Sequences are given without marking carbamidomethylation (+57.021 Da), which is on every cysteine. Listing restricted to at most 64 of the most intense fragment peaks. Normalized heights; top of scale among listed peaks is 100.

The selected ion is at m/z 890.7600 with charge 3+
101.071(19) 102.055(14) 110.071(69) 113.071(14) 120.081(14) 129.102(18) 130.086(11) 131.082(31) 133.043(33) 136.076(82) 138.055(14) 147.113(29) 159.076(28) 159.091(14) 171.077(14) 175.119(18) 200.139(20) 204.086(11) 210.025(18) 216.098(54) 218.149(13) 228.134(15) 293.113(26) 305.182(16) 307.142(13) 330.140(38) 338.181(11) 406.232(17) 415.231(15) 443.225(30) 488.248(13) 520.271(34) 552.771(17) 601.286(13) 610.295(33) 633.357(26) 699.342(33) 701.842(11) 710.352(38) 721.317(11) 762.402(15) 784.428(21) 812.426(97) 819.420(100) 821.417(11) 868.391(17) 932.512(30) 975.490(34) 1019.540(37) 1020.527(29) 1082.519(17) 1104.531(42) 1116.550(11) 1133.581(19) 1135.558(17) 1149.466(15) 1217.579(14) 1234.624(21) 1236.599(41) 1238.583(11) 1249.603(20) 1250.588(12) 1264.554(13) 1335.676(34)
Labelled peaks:
  147.11 y1 +K
  218.15 y2 +A
  305.18 y3 +S
  406.23 y4 +T
  520.27 y5 +N
  633.36 y6 +I
  762.40 y7 +E
  819.42 y8 +G
  932.51 y9 +L
  1019.54 y10 +S
  1133.58 y11 +N
  1234.62 y12 +T
  228.13 b2 +VQ
  699.34 b6
  812.43 b7 +I
  975.49 b8 +Y
  488.25 b8++
  1104.53 b9 +E
  552.77 b9++
  1264.55 b10 +C
  129.10 y1-H2O
  130.09 y1-NH3
  1116.55 y11-NH3
  610.30 b5-H2O
  200.14 a2
  784.43 a7
  131.08 internal SA-CO
  159.08 internal SA
  216.10 internal TN
  293.11 internal YE
  101.07 imm(Q)
  102.06 imm(E)
  133.04 imm(C(cam))
  136.08 imm(Y)
Sequence: VQRDEAIYECTATNSLGEINTSAK (almost certain)
Monoisotopic mass: 2669.2603 Da; Precursor mass error: -0.8 ppm; Intensity explained: 63%; Bond coverage: 18 of 23; Neutral mass: 2669.258 Da

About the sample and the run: The sample is from Homo sapiens. Digestion: trypsin. Fragmentation by HCD.